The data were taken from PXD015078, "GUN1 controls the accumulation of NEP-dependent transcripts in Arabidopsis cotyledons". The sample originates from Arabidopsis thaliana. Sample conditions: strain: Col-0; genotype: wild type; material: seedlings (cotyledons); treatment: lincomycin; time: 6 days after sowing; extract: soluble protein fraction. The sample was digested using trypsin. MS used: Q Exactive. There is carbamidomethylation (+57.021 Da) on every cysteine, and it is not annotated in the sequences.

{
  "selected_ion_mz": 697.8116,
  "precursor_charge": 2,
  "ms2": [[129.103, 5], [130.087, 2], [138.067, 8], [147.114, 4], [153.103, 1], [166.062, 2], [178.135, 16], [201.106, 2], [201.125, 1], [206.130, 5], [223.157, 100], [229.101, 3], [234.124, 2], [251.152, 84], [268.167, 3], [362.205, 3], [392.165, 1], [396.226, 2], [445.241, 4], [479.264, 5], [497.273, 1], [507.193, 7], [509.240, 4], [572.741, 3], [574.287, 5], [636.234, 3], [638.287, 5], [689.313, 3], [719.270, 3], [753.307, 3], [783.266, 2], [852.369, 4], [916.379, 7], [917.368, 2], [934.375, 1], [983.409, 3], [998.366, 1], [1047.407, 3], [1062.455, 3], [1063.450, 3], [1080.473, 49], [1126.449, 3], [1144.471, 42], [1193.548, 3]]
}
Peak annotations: y1 +K (147.114), y3 +SQ (362.205), y4 +M(ox) (509.240), y5 +E (638.287), y6 +D (753.307), y7 +Y (916.379), y8 +M (1047.407), y9 +P (1144.471), y9^2 (572.741), b2 +HL (251.152), y1-H2O (129.103), y1-NH3 (130.087), y4-CH4SO (445.241), y5-CH4SO (574.287), y6-CH4SO (689.313), y9-CH4SO (1080.473), y9-H2O (1126.449), a2 (223.157), internal PM-CO (201.106), internal PM (229.101), internal PMY (392.165), internal PMYD (507.193), internal PMYDE (636.234)
Proposed sequence: HLPMYDEM(ox)SQK
Est. probability: 0.99
Mods: oxidation on M8
Formula: C59H91N15O20S2
Share of listed intensity explained: 82%
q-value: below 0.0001
Residues whose order the peaks leave open: H1-L2, S9-Q10